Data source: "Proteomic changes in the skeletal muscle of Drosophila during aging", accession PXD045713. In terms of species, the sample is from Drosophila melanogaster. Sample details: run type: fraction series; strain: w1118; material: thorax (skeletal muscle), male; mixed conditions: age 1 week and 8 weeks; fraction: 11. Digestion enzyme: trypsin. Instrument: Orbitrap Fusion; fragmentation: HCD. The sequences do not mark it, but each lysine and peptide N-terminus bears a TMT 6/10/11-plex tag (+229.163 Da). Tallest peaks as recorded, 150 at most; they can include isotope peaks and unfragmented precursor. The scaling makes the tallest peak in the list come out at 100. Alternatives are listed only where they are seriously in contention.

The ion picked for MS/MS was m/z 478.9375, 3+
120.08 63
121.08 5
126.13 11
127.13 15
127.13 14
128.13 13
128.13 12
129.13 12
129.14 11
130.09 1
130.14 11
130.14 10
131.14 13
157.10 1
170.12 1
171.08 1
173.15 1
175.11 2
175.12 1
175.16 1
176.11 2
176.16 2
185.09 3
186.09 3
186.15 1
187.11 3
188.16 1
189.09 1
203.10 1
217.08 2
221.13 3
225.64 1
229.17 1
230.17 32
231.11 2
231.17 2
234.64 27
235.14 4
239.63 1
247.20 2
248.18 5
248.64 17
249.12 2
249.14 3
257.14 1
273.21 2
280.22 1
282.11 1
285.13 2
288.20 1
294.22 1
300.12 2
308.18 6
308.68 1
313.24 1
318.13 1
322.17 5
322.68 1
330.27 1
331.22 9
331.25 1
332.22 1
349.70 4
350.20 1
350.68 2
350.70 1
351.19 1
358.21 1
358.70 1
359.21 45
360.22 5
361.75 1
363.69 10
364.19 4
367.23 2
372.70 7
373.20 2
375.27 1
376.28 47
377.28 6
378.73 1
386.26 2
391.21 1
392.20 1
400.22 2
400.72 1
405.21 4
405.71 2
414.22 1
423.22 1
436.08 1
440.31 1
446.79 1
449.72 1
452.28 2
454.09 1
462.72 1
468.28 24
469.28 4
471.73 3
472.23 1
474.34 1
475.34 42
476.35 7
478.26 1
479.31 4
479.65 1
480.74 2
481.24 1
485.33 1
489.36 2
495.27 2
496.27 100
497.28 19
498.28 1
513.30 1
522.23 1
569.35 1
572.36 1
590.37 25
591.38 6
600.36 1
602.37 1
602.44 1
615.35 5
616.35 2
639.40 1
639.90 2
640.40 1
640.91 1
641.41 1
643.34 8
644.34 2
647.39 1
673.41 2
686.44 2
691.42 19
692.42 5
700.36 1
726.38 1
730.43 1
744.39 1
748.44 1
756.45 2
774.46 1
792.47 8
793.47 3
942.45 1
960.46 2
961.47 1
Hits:
  EHFTTDVK (99%)
Modified residues: only the fixed ones; Elemental formula: C59[13C]8H105N13[15N]2O19; Precursor error: -0.9 ppm; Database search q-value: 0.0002; Source protein: Uncharacterized protein, isoform C (Dmel\CG11883, A8DY95); Protein positions: 455-462; Protein's organism: Drosophila melanogaster; Order not fixed by the main ion series: none
Peak labels: 376.28 [y1 +K]; 475.34 [y2 +V]; 590.37 [y3 +D]; 691.42 [y4 +T]; 792.47 [y5 +T]; 359.21 [b1 +E]; 496.27 [b2 +H]; 248.64 [b2^2]; 643.34 [b3 +F]; 322.17 [b3^2]; 744.39 [b4 +T]; 372.70 [b4^2]; 423.22 [b5^2 +T]; 960.46 [b6 +D]; 480.74 [b6^2]; 572.36 [y3-H2O]; 673.41 [y4-H2O]; 774.46 [y5-H2O]; 239.63 [b2-H2O^2]; 726.38 [b4-H2O]; 363.69 [b4-H2O^2]; 414.22 [b5-H2O^2]; 942.45 [b6-H2O]; 471.73 [b6-H2O^2]; 331.22 [a1]; 468.28 [a2]; 615.35 [a3]; 175.11 [int(TT-CO)]; 185.09 [int(TT-H2O)]; 189.09 [int(TD-CO)]; 203.10 [int(TT)]; 217.08 [int(TD)]; 221.13 [int(FT-CO)]; 231.11 [int(FT-H2O)]; 249.12 [int(FT)]; 257.14 [int(HF-CO)]; 285.13 [int(HF)]; 300.12 [int(TTD-H2O)]; 318.13 [int(TTD)]; 120.08 [Imm-F]; 230.17 [cleaved tag]; 126.13 [reporter]; 127.13 [reporter]; 127.13 [reporter]; 128.13 [reporter]; 128.13 [reporter]; 129.13 [reporter]; 129.14 [reporter]; 130.14 [reporter]; 130.14 [reporter]; 131.14 [reporter]; 121.08 [Imm-F iso1]; 231.17 [cleaved tag iso1]; 249.14 [b2^2 iso1]; 322.68 [b3^2 iso1]; 332.22 [a1 iso1]; 360.22 [b1 iso1]; 364.19 [b4-H2O^2 iso1]; 373.20 [b4^2 iso1]; 377.28 [y1 iso1]; 469.28 [a2 iso1]; 472.23 [b6-H2O^2 iso1]; 476.35 [y2 iso1]; 481.24 [b6^2 iso1]; 497.28 [b2 iso1]; 498.28 [b2 iso2]; 591.38 [y3 iso1]; 616.35 [a3 iso1]; 644.34 [b3 iso1]; 692.42 [y4 iso1]; 793.47 [y5 iso1]; 961.47 [b6 iso1]